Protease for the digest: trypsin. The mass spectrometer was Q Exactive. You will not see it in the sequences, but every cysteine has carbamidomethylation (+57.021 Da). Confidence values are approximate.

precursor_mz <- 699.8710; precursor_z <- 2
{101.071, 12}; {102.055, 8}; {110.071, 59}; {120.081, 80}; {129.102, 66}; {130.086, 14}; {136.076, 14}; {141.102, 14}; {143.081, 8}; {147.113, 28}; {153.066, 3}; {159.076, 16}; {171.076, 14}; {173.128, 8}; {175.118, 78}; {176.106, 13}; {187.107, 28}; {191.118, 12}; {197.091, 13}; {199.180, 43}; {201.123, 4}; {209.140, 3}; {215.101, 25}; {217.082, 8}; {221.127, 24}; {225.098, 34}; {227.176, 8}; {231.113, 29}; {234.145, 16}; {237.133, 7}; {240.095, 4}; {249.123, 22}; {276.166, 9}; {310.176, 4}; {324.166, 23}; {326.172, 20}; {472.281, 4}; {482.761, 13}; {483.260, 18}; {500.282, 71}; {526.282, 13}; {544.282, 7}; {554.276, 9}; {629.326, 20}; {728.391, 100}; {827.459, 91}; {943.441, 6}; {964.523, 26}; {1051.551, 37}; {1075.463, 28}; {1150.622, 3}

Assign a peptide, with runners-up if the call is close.
FTVSHVVEPVER (prob. 99%)

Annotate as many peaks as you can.
728.391 → y6
827.459 → y7
120.081 → immonium F
175.118 → y1
500.282 → y4
110.071 → immonium H
1051.551 → y9
225.098 → SH internal
231.113 → b2-18
187.107 → VS internal
964.523 → y8
221.127 → a2
324.166 → VSH internal
249.123 → b2
326.172 → VEP internal
629.326 → y5
483.260 → y4-17
526.282 → y9^2
482.761 → y8^2
554.276 → b5-18
173.128 → TV-28 internal
102.055 → immonium E
237.133 → HV internal
201.123 → TV internal
209.140 → HV-28 internal
1150.622 → y10

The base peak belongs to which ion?
It is y6 at m/z 728.391: the last 6 residues (VEPVER), charge 1+.